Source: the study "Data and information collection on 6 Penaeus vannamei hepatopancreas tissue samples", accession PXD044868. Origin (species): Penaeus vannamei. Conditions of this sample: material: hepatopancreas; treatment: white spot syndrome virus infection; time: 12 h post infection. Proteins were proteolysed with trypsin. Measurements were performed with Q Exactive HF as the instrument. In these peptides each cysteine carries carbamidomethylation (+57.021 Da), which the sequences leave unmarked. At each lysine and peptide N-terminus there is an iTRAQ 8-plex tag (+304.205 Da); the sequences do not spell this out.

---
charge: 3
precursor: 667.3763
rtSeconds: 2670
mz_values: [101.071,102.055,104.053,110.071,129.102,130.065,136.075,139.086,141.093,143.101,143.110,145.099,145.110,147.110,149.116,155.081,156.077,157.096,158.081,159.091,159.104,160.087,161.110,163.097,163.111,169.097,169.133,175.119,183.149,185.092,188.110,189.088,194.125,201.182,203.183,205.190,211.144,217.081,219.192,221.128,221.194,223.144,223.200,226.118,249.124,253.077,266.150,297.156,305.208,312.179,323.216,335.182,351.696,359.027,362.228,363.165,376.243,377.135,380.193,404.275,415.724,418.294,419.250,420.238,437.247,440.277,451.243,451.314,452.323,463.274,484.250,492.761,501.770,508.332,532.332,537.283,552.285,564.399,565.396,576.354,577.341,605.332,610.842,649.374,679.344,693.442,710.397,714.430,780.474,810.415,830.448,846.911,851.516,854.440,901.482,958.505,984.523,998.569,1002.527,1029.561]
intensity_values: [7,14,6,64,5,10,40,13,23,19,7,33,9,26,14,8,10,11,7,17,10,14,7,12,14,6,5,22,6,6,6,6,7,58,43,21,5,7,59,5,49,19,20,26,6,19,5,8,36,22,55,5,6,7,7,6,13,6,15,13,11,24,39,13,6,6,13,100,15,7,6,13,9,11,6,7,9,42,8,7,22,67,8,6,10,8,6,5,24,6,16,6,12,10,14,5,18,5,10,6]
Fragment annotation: 451.314 = y(1) +K; 564.399 = y(2) +I; 693.442 = y(3) +E; 780.474 = y(4) +S; 851.516 = y(5) +A; 998.569 = y(6) +F; 419.250 = b(1) +N; 605.332 = b(2) +W; 830.448 = b(4) +PQ; 901.482 = b(5) +A; 1002.527 = b(6) +T; 984.523 = b(6)-H2O; 577.341 = a(2); 297.156 = internal PQA; 101.071 = imm(Q); 102.055 = imm(E); 159.091 = imm(W)
Match: NWPQATFASEIK (99%)
Modified residues: only the fixed ones; Elemental formula: C78[13C]14H142N22[15N]2O25; Theoretical neutral mass: 1999.0988 Da; Share of listed intensity explained: 26%; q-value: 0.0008; Protein: Electron transfer flavoprotein subunit beta (C7M84_007743, A0A3R7R0B0); Residues: 142-153; Taxon: Penaeus vannamei; Observed mass: 1999.107 Da; Cleavage: one end was not made by the enzyme